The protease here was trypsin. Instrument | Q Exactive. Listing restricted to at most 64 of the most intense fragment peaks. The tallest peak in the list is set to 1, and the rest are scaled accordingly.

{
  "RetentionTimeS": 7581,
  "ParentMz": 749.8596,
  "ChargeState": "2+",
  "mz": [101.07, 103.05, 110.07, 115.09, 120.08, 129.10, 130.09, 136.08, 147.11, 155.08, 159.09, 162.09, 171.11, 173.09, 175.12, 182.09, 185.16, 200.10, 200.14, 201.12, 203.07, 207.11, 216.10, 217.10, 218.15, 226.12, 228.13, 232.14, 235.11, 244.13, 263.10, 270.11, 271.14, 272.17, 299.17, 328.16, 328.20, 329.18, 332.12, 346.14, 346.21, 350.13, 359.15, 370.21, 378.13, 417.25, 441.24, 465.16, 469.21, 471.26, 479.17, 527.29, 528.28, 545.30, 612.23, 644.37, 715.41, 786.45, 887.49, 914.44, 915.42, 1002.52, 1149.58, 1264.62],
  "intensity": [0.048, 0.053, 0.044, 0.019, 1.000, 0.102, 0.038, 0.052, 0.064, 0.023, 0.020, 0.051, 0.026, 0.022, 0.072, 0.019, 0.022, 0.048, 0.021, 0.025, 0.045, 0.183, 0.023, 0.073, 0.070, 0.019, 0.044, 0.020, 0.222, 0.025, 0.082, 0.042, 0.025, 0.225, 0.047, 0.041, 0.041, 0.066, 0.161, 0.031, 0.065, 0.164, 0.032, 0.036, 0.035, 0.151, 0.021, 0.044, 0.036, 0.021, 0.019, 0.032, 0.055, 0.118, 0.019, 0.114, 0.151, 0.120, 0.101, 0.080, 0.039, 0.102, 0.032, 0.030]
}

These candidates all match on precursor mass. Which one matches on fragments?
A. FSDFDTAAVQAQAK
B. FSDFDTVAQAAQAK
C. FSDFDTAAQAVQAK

Best fit: A

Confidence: high, 99%
Peak identities:
* 120.08 = imm. F
* 235.11 = b_2
* 207.11 = a_2
* 350.13 = b_3
* 332.12 = b_3-H2O
* 715.41 = y_7
* 417.25 = y_4
* 786.45 = y_8
* 545.30 = y_5
* 644.37 = y_6
* 129.10 = y_1-H2O
* 1002.52 = y_10
* 887.49 = y_9
* 263.10 = DF internal
* 217.10 = b_2-H2O
* 218.15 = y_2
* 329.18 = y_3-NH3
* 346.21 = y_3
* 147.11 = y_1
* 528.28 = y_5-NH3
* 101.07 = imm. Q
* 200.10 = QA internal
* 299.17 = AVQ internal
* 203.07 = SD internal
* 465.16 = SDFD internal
* 228.13 = VQ internal
* 328.16 = QAQ internal
* 328.20 = y_3-H2O
* 130.09 = y_1-NH3
* 370.21 = AAVQ internal
* 378.13 = DFD internal
* 359.15 = DTAA internal
* 1149.58 = y_11
* 1264.62 = y_12
* 171.11 = AV internal
* 271.14 = AQA internal
* 244.13 = TAA internal
* 201.12 = y_2-NH3
* 155.08 = TA-H2O internal
* 173.09 = TA internal
* 200.14 = y_2-H2O
* 479.17 = DFDT internal
* 226.12 = TAA-H2O internal
* 612.23 = b_5